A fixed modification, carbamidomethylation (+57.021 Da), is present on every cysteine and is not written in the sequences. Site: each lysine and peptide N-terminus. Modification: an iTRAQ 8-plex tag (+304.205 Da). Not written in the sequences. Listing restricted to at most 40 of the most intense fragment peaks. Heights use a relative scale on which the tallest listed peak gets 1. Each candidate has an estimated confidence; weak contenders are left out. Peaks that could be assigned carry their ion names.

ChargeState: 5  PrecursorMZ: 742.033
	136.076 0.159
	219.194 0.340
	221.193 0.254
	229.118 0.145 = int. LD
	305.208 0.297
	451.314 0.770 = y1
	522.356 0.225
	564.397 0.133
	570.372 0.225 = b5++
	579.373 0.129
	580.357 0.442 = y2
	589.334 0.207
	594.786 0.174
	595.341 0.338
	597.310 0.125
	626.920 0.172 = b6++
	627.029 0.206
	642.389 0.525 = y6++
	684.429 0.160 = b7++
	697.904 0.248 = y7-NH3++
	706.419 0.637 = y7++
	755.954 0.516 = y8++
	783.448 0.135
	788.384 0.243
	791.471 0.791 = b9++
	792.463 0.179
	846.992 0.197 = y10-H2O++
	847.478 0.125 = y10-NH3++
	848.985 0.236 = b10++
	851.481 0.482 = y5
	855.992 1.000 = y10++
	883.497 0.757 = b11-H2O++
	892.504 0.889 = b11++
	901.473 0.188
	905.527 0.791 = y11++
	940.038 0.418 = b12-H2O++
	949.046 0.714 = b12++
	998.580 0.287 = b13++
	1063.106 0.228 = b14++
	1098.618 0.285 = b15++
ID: FAALKLDDVDSIVQ[+0.9840]AVQKDGVEK
Confidence: 98%
Competing matches: -
Mods: deamidation on Q14
Chemical formula: C138[13C]28H277N39[15N]4O50
Matched intensity: 77%
Cleavages seen: 15 of 22
From protein: Uncharacterized protein (PTTT1_LOCUS14250, A0A8J9S3Q2)
Position in protein: 7-29
Organism: Phaeodactylum tricornutum

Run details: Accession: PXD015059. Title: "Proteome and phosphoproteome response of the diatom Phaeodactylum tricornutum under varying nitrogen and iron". Organism: Phaeodactylum tricornutum. Experimental condition: material: cells. Proteins were cut into peptides with trypsin. Instrument used: LTQ Orbitrap Velos.